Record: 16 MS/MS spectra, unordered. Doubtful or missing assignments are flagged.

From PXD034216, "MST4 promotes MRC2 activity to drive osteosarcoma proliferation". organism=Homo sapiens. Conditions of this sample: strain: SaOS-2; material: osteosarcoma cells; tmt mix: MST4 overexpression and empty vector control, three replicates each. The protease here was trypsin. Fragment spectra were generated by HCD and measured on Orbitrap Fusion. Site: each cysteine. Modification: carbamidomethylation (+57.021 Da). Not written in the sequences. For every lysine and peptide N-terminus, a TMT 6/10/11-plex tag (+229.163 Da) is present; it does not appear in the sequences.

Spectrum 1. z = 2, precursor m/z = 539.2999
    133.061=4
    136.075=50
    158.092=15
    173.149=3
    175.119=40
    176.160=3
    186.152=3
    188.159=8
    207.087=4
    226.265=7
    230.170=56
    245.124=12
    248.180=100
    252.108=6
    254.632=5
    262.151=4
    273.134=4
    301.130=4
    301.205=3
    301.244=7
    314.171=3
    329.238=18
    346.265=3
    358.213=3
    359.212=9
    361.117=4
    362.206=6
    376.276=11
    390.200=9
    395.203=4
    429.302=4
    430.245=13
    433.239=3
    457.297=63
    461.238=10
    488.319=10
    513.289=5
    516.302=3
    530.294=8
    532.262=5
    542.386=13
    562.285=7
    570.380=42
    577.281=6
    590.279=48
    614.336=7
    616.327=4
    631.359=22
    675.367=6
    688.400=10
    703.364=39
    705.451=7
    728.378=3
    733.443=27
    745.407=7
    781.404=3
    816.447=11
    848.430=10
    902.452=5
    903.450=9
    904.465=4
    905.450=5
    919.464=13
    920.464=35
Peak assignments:
175.119 y_1
262.151 y_2
488.319 y_4
688.400 y_6
390.200 b_1
461.238 b_2
590.279 b_3
703.364 b_4
816.447 b_5
158.092 y_1-NH3
245.124 y_2-NH3
362.206 a_1
433.239 a_2
562.285 a_3
675.367 a_4
530.294 precursor-H2O^2
314.171 int(AEL)
230.170 cleaved tag
Match: CAELLSR
Match confidence: 99%
Molecular formula: C42[13C]4H81N12[15N]O14S; Calculated monoisotopic mass: 1076.5851 Da; Mass error: +0.1 ppm; Share of listed intensity explained: 34%; Protein match: tRNA-dihydrouridine(47) synthase [NAD(P)(+)]-like (DUS3L, Q96G46); Protein positions: 377-383

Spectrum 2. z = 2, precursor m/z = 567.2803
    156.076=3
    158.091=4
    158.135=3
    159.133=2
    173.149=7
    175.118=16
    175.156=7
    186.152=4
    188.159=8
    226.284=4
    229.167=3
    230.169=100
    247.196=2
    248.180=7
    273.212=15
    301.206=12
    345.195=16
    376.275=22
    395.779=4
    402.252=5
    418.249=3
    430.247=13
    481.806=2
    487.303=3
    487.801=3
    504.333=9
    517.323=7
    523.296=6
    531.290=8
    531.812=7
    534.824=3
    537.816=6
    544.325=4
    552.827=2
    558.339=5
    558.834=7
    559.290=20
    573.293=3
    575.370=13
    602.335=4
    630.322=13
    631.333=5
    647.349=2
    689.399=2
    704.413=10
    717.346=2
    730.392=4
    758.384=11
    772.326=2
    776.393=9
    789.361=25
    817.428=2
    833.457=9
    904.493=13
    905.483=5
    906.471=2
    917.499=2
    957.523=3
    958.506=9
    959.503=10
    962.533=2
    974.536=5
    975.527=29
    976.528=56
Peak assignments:
175.118 y_1
789.361 y_7
345.195 b_1
573.293 b_3
630.322 b_4
717.346 b_5
158.091 y_1-NH3
772.326 y_7-NH3
230.169 cleaved tag
Match: DPMGSQNR
Match confidence: 90%
Molecular formula: C42[13C]4H77N14[15N]O16S; Calculated monoisotopic mass: 1132.5498 Da; Mass error: -3.3 ppm; Share of listed intensity explained: 30%; Protein match: Dynamin-binding protein (DNMBP, Q6XZF7); Protein positions: 1319-1326

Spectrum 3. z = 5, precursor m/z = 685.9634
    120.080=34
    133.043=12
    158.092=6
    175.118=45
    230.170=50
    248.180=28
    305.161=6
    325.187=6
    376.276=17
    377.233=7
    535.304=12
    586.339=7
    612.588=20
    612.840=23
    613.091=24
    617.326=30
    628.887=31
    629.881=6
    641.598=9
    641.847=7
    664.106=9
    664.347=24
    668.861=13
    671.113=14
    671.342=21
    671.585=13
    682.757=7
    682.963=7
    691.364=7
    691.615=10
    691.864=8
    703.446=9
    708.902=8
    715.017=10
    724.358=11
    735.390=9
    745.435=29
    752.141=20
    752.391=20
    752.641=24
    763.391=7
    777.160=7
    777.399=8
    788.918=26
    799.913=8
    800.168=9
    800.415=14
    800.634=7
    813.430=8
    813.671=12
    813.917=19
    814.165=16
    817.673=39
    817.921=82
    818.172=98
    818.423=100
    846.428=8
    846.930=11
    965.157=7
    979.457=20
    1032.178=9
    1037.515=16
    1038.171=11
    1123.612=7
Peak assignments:
175.118 y_1
745.435 y_6
628.887 y_9^2
708.902 y_10^2
788.918 y_11^2
846.428 y_12^2
377.233 b_1
535.304 b_3
664.347 b_4
735.390 b_5
979.457 b_7
668.861 b_8^2
617.326 b_12^3
158.092 y_1-NH3
305.161 y_2-NH3
325.187 int(PLN)
120.080 immonium F
133.043 immonium C(cam)
230.170 cleaved tag
846.930 y_12^2+i
Match: FASEAEDKIREDCCPGKPLNVFR
Match confidence: 99%
Molecular formula: C141[13C]12H244N37[15N]3O44S2; Calculated monoisotopic mass: 3424.7840 Da; Mass error: -1.0 ppm; Share of listed intensity explained: 32%; Protein match: Leucine--tRNA ligase, cytoplasmic (LARS1, Q9P2J5); Protein positions: 1040-1062

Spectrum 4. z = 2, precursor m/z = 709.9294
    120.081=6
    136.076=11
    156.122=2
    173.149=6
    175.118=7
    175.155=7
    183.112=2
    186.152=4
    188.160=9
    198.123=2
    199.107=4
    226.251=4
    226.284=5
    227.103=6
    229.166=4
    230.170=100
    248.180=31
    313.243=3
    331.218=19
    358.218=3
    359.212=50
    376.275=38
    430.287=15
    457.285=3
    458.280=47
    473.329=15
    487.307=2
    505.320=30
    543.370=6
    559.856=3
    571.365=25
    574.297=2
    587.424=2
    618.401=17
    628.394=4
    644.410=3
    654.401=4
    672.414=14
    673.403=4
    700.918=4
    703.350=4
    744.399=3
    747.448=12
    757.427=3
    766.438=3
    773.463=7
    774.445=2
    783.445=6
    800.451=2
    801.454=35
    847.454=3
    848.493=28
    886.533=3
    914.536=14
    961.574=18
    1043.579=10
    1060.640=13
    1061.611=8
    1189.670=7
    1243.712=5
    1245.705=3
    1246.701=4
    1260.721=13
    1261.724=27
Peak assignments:
376.275 y_1
505.320 y_2
618.401 y_3
747.448 y_4
848.493 y_5
961.574 y_6
1060.640 y_7
359.212 b_1
458.280 b_2
571.365 b_3
672.414 b_4
801.454 b_5
914.536 b_6
1043.579 b_7
487.307 y_2-H2O
654.401 b_4-H2O
783.445 b_5-H2O
331.218 a_1
430.287 a_2
543.370 a_3
773.463 a_5
700.918 precursor-H2O^2
230.170 cleaved tag
Match: EVITEIEK
Match confidence: 65%
Other possibilities: EVLTELEK [35%]
Leucine and isoleucine cannot be told apart here.

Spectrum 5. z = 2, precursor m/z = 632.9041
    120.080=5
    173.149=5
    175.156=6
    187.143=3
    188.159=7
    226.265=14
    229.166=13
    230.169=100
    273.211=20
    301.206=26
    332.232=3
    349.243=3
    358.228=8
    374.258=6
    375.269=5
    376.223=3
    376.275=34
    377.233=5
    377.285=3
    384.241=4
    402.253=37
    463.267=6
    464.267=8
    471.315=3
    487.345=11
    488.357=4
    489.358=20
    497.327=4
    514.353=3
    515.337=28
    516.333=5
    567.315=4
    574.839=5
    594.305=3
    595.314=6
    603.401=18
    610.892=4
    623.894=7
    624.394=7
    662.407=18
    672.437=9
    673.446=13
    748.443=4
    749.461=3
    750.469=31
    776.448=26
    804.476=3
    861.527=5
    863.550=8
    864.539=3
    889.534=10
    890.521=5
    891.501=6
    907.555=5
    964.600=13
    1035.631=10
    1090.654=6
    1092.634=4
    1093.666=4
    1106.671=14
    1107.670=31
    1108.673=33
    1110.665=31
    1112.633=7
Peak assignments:
376.275 y_1
489.358 y_2
603.401 y_3
750.469 y_4
863.550 y_5
964.600 y_6
301.206 b_1
402.253 b_2
515.337 b_3
662.407 b_4
776.448 b_5
889.534 b_6
384.241 b_2-H2O
497.327 b_3-H2O
273.211 a_1
374.258 a_2
487.345 a_3
623.894 precursor-H2O^2
624.394 precursor-NH3^2
120.080 immonium F
230.169 cleaved tag
Match: ATIFNLK
Match confidence: 99%
Molecular formula: C54[13C]8H103N11[15N]2O14; Calculated monoisotopic mass: 1263.7957 Da; Mass error: -1.6 ppm; Share of listed intensity explained: 57%; Protein match: Eukaryotic translation initiation factor 2A (EIF2A, Q9BY44); Protein positions: 299-305

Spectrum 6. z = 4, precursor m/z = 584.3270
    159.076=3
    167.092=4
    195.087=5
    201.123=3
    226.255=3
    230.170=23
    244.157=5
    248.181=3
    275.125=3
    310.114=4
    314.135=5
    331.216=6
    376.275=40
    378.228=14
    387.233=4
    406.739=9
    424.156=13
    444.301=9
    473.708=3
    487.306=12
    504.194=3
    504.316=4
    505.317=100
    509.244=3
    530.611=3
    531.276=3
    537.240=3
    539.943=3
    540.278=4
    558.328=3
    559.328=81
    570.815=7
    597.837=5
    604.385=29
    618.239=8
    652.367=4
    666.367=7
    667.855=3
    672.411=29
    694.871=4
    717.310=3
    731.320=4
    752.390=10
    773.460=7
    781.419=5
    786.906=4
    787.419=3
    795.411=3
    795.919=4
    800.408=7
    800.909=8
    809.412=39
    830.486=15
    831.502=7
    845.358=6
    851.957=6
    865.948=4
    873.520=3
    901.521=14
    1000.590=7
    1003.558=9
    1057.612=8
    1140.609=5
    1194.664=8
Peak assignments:
376.275 y_1
505.317 y_2
604.385 y_3
831.502 y_5
1003.558 y_7
1140.609 y_8
570.815 y_8^2
667.855 y_10^2
781.419 y_13^2
331.216 b_1
444.301 b_2
559.328 b_3
672.411 b_4
773.460 b_5
830.486 b_6
901.521 b_7
1000.590 b_8
1057.612 b_9
1194.664 b_10
597.837 b_10^2
666.367 b_11^2
694.871 b_12^2
752.390 b_13^2
809.412 b_14^2
539.943 b_14^3
865.948 b_15^2
487.306 y_2-H2O
244.157 y_2-H2O^2
800.408 b_14-H2O^2
800.909 b_14-NH3^2
873.520 a_7
159.076 int(TG)
167.092 int(GH-CO)
195.087 int(GH)
275.125 int(HH)
310.114 int(HGD)
424.156 int(HGDN)
230.170 cleaved tag
540.278 b_14^3+i
Match: TLDLTGAVGHHGDNLVEK
Match confidence: 99%
Molecular formula: C96[13C]8H170N26[15N]2O32; Calculated monoisotopic mass: 2333.2745 Da; Mass error: +1.9 ppm; Share of listed intensity explained: 83%; Protein match: Sec1 family domain-containing protein 2 (SCFD2, Q8WU76); Protein positions: 275-292

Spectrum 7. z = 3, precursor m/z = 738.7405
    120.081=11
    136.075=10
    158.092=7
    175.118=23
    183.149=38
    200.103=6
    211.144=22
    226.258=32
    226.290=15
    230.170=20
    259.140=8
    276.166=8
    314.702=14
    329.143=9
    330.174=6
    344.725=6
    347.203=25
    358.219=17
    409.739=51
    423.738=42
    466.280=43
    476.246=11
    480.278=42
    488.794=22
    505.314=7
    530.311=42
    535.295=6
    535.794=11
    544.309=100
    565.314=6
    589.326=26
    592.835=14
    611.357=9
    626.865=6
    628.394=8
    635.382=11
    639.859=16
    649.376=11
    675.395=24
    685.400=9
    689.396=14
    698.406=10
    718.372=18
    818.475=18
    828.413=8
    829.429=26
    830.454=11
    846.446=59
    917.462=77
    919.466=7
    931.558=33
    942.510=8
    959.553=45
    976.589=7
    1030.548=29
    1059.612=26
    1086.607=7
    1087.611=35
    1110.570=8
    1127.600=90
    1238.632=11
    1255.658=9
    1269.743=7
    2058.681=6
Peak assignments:
175.118 y_1
276.166 y_2
347.203 y_3
476.246 y_4
589.326 y_5
718.372 y_6
917.462 y_8
1030.548 y_9
1127.600 y_10
1255.658 y_11
628.394 b_3
314.702 b_3^2
358.219 b_4^2
423.738 b_5^2
959.553 b_6
480.278 b_6^2
1087.611 b_7
544.309 b_7^2
592.835 b_8^2
649.376 b_9^2
158.092 y_1-NH3
259.140 y_2-NH3
330.174 y_3-NH3
828.413 y_7-H2O
1110.570 y_10-NH3
1238.632 y_11-NH3
698.406 b_4-NH3
535.794 b_7-NH3^2
931.558 a_6
1059.612 a_7
183.149 int(PL-CO)
200.103 int(AQ)
211.144 int(PL)
329.143 int(AQE)
230.170 cleaved tag
Match: RLESMLQPLAQELEATR
Match confidence: 99%
Molecular formula: C92[13C]4H165N26[15N]O30S; Calculated monoisotopic mass: 2213.2041 Da; Mass error: -2.0 ppm; Share of listed intensity explained: 64%; Protein match: FYVE and coiled-coil domain-containing protein 1 (FYCO1, Q9BQS8); Protein positions: 339-355

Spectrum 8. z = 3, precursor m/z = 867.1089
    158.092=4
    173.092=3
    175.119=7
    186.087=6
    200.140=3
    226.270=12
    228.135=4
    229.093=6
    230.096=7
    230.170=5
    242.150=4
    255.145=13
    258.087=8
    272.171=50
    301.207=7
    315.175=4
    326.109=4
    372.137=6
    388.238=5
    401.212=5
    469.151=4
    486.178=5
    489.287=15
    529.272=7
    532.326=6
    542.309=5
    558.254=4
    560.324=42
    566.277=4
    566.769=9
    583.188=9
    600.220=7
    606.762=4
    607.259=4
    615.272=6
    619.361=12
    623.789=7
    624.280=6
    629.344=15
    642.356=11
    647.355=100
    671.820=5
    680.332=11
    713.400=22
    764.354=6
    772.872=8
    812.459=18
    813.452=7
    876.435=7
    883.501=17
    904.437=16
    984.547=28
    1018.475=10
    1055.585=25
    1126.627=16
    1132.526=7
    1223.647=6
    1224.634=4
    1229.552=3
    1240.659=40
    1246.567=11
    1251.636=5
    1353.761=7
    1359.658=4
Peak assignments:
175.119 y_1
272.171 y_2
401.212 y_3
529.272 y_4
642.356 y_5
713.400 y_6
812.459 y_7
883.501 y_8
984.547 y_9
1055.585 y_10
1126.627 y_11
1240.659 y_12
301.207 b_1
388.238 b_2
489.287 b_3
560.324 b_4
647.355 b_5
904.437 b_7
1018.475 b_8
1132.526 b_9
1246.567 b_10
1359.658 b_11
158.092 y_1-NH3
255.145 y_2-NH3
1223.647 y_12-NH3
542.309 b_4-H2O
629.344 b_5-H2O
1229.552 b_10-NH3
532.326 a_4
619.361 a_5
173.092 int(TA)
186.087 int(NA)
200.140 int(NI-CO)
228.135 int(NI)
229.093 int(NN)
242.150 int(LQ)
486.178 int(PCNN)
600.220 int(PCNNN)
230.170 cleaved tag
Match: ASTASPCNNNINAATAVALQEPR
Match confidence: 99%
Molecular formula: C104[13C]4H180N33[15N]O38S; Calculated monoisotopic mass: 2598.3023 Da; Mass error: +1.0 ppm; Share of listed intensity explained: 79%; Protein match: La-related protein 4 (LARP4, Q71RC2); Protein positions: 593-615

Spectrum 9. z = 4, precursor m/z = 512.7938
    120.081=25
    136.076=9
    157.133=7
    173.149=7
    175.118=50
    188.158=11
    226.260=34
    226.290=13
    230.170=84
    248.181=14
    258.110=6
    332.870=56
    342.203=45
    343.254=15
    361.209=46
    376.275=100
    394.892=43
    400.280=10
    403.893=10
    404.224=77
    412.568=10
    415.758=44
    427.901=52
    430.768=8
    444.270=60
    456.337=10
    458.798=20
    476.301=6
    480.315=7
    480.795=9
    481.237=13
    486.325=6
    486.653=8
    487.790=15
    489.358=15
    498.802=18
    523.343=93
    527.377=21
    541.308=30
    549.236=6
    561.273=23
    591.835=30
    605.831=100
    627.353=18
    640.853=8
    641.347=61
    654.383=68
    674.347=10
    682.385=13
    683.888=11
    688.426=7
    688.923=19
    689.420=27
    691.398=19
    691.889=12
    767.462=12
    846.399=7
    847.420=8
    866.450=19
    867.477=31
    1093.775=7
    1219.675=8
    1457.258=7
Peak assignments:
376.275 y_1
523.343 y_2
654.383 y_3
767.462 y_4
415.758 b_3^2
444.270 b_4^2
342.203 b_5^3
541.308 b_6^2
361.209 b_6^3
605.831 b_7^2
404.224 b_7^3
641.347 b_8^2
427.901 b_8^3
120.081 immonium F
230.170 cleaved tag
Match: QKDGHGEAIMFK
Match confidence: 99%
Molecular formula: C83[13C]12H153N20[15N]3O24S; Calculated monoisotopic mass: 2047.1493 Da; Mass error: -1.6 ppm; Share of listed intensity explained: 55%; Protein match: Protein-arginine deiminase type-2 (PADI2, Q9Y2J8); Protein positions: 505-516

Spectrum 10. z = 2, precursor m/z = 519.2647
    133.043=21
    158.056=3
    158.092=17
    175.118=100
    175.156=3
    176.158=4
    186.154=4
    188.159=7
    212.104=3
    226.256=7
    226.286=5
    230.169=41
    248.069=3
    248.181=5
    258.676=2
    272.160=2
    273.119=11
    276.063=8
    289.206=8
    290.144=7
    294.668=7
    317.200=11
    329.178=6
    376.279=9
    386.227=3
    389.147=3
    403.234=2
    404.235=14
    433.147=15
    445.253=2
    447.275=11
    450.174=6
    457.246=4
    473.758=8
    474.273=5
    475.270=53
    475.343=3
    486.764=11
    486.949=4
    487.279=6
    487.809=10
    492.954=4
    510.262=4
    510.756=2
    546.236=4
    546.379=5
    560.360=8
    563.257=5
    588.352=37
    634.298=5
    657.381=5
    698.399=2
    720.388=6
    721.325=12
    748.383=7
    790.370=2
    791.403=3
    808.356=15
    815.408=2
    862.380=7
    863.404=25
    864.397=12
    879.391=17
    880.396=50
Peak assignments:
175.118 y_1
290.144 y_2
450.174 y_3
563.257 y_4
634.298 y_5
721.325 y_6
317.200 b_1
404.235 b_2
475.270 b_3
588.352 b_4
748.383 b_5
863.404 b_6
158.092 y_1-NH3
273.119 y_2-NH3
433.147 y_3-NH3
546.236 y_4-NH3
386.227 b_2-H2O
289.206 a_1
447.275 a_3
560.360 a_4
720.388 a_5
510.262 precursor-H2O^2
510.756 precursor-NH3^2
248.069 int(CD-CO)
272.160 int(SAL)
276.063 int(CD)
389.147 int(LCD)
133.043 immonium C(cam)
230.169 cleaved tag
Match: SSALCDR
Match confidence: 99%
Molecular formula: C38[13C]4H73N12[15N]O15S; Calculated monoisotopic mass: 1036.5174 Da; Mass error: -2.5 ppm; Share of listed intensity explained: 65%; Protein match: Serine/threonine-protein phosphatase 2A 55 kDa regulatory subunit B delta isoform (PPP2R2D, Q66LE6); Protein positions: 264-270

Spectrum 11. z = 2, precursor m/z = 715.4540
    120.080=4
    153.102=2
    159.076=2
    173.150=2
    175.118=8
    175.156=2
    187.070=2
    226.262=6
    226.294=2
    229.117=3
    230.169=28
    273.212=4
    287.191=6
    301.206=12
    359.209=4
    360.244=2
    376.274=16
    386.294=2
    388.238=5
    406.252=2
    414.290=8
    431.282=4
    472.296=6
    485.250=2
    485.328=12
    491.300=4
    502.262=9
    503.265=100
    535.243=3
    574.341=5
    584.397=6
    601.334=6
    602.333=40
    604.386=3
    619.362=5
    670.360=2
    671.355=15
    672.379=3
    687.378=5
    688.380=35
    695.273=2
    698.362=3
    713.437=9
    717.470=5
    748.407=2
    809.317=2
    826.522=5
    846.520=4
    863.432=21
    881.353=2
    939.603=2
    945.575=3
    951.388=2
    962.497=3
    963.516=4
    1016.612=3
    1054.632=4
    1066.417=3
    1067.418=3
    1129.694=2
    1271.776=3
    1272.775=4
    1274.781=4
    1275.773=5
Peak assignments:
376.274 y_1
491.300 y_2
604.386 y_3
717.470 y_4
846.520 y_5
945.575 y_6
1016.612 y_7
1129.694 y_8
301.206 b_1
414.290 b_2
485.328 b_3
584.397 b_4
713.437 b_5
826.522 b_6
939.603 b_7
1054.632 b_8
273.212 a_1
386.294 a_2
230.169 cleaved tag
Match: ALAVELLDK
Match confidence: 99%
Molecular formula: C60[13C]8H118N12[15N]2O18; Calculated monoisotopic mass: 1428.8958 Da; Mass error: -1.6 ppm; Share of listed intensity explained: 27%; Protein match: Mitogen-activated protein kinase kinase kinase kinase 5 (MAP4K5, Q9Y4K4); Protein positions: 285-293

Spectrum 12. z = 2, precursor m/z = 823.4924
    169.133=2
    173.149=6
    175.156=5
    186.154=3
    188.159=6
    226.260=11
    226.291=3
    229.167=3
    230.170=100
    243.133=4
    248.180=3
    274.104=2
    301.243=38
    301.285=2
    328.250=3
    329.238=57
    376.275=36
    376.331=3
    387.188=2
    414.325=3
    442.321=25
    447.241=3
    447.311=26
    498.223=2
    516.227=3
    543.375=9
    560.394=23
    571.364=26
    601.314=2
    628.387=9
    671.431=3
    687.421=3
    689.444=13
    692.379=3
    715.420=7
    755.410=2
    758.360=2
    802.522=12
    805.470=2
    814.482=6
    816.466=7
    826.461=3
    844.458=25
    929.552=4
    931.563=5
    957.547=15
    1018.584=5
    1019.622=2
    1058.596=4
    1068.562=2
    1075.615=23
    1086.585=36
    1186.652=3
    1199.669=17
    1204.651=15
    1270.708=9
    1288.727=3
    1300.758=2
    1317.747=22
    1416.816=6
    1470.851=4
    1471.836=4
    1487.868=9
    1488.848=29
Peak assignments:
376.275 y_1
447.311 y_2
560.394 y_3
689.444 y_4
802.522 y_5
931.563 y_6
1075.615 y_8
1204.651 y_9
1317.747 y_10
329.238 b_1
442.321 b_2
571.364 b_3
628.387 b_4
715.420 b_5
844.458 b_6
957.547 b_7
1086.585 b_8
1199.669 b_9
1270.708 b_10
671.431 y_4-H2O
1058.596 y_8-NH3
1186.652 y_9-H2O
301.243 a_1
414.325 a_2
543.375 a_3
687.421 a_5
816.466 a_6
929.552 a_7
814.482 precursor-H2O^2
243.133 int(LE)
274.104 int(EGS)
387.188 int(LEGS)
230.170 cleaved tag
Match: VLEGSELELAK
Match confidence: 99%
Molecular formula: C68[13C]8H130N14[15N]2O23; Calculated monoisotopic mass: 1644.9704 Da; Mass error: -0.1 ppm; Share of listed intensity explained: 81%; Protein match: Nuclear mitotic apparatus protein 1 (NUMA1, Q14980); Protein positions: 87-97

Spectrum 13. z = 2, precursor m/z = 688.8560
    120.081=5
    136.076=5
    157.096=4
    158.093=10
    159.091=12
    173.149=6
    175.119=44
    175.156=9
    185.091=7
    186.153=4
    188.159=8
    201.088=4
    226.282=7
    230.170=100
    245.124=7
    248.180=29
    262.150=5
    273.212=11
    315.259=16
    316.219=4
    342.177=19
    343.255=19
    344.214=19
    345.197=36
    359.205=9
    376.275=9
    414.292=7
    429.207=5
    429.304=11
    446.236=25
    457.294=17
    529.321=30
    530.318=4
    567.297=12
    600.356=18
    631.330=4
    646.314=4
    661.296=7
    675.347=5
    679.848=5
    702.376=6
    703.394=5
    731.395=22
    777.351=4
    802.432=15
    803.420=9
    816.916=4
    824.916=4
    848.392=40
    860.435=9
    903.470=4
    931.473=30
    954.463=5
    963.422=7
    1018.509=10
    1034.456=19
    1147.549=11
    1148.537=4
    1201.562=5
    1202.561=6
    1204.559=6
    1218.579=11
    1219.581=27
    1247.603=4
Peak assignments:
175.119 y_1
262.150 y_2
359.205 y_3
446.236 y_4
646.314 y_6
777.351 y_7
848.392 y_8
963.422 y_9
1034.456 y_10
343.255 b_1
414.292 b_2
529.321 b_3
600.356 b_4
731.395 b_5
802.432 b_6
931.473 b_7
1018.509 b_8
158.093 y_1-NH3
245.124 y_2-NH3
342.177 y_3-NH3
429.207 y_4-NH3
315.259 a_1
679.848 precursor-H2O^2
157.096 int(SP-CO)
185.091 int(SP)
201.088 int(AE)
230.170 cleaved tag
Match: LADAMAESPSR
Match confidence: 99%
Molecular formula: C54[13C]4H98N15[15N]O20S; Calculated monoisotopic mass: 1375.6969 Da; Mass error: +0.4 ppm; Share of listed intensity explained: 58%; Protein match: BCAS3 microtubule associated cell migration factor (BCAS3, Q9H6U6); Protein positions: 862-872

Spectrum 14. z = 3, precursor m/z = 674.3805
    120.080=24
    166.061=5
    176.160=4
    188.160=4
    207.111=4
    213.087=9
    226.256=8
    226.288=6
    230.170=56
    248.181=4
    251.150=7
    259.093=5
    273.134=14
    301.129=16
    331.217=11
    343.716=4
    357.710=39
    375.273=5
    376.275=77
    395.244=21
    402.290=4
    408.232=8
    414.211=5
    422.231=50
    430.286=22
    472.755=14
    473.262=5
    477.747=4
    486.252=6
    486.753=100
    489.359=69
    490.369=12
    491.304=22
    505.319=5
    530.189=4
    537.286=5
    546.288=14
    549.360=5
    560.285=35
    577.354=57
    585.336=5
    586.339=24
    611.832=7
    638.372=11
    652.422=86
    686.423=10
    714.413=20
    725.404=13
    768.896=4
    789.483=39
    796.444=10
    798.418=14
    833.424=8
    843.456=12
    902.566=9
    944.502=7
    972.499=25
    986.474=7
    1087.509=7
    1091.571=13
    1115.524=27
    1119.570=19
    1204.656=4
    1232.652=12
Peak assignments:
376.275 y_1
489.359 y_2
652.422 y_3
789.483 y_4
395.244 y_4^2
902.566 y_5
331.217 b_1
430.286 b_2
577.354 b_3
714.413 b_4
357.710 b_4^2
843.456 b_5
422.231 b_5^2
972.499 b_6
486.753 b_6^2
1119.570 b_7
560.285 b_7^2
1232.652 b_8
477.747 b_6-H2O^2
402.290 a_2
549.360 a_3
686.423 a_4
944.502 a_6
1091.571 a_7
1204.656 a_8
251.150 int(IH)
259.093 int(EE)
273.134 int(HY-CO)
301.129 int(HY)
414.211 int(IHY)
120.080 immonium F
230.170 cleaved tag
Match: TVFHEEFIHYLK
Match confidence: 99%
Molecular formula: C92[13C]8H147N19[15N]2O23; Calculated monoisotopic mass: 2020.1188 Da; Mass error: +0.4 ppm; Share of listed intensity explained: 75%; Protein match: Condensin complex subunit 3 (NCAPG, Q9BPX3); Protein positions: 42-53

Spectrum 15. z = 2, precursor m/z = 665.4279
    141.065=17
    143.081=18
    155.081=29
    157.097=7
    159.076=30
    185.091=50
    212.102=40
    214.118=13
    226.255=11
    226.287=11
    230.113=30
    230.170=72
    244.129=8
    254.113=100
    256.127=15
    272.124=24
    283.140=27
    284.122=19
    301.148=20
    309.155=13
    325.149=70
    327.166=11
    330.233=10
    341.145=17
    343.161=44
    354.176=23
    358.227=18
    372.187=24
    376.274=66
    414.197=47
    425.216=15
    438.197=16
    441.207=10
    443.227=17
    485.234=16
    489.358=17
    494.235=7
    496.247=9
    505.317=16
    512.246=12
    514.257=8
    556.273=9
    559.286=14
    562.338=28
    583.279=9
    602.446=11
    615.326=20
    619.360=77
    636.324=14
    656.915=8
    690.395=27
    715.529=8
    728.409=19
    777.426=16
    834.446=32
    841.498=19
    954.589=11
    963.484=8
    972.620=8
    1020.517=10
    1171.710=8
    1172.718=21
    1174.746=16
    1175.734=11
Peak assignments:
376.274 y_1
489.358 y_2
602.446 y_3
715.529 y_4
972.620 y_6
358.227 b_1
615.326 b_3
728.409 b_4
841.498 b_5
954.589 b_6
330.233 a_1
656.915 precursor-NH3^2
230.170 cleaved tag
Match: QEQLLLK
Match confidence: 50%
Other possibilities: QQELLLK [10%]; anything else [40%]
More than one sequence is compatible with the scan.

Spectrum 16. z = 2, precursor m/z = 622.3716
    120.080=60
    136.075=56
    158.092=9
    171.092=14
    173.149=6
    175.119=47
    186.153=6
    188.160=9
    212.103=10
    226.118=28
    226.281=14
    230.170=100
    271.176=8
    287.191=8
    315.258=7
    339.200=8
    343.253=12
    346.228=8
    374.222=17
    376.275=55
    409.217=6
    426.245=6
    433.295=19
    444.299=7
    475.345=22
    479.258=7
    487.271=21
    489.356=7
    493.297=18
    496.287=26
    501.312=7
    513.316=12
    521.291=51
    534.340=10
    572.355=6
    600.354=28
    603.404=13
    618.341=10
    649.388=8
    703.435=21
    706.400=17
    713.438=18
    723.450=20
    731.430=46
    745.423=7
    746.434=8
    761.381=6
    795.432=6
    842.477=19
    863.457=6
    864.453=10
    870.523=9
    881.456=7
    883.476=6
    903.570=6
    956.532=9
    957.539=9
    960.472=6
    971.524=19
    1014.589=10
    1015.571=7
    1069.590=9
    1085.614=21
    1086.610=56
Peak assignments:
175.119 y_1
513.316 y_4
723.450 y_6
870.523 y_7
957.539 y_8
287.191 b_1
374.222 b_2
521.291 b_3
618.341 b_4
731.430 b_5
956.532 b_7
158.092 y_1-NH3
271.176 y_2-NH3
496.287 y_4-NH3
346.228 a_2
493.297 a_3
703.435 a_5
339.200 int(LPQ)
120.080 immonium F
230.170 cleaved tag
Match: GSFPLPQLR
Match confidence: 99%
Molecular formula: C55[13C]4H95N14[15N]O14; Calculated monoisotopic mass: 1242.7287 Da; Mass error: -0.1 ppm; Share of listed intensity explained: 44%; Protein match: Protein PRRC2B (PRRC2B, Q5JSZ5); Protein positions: 301-309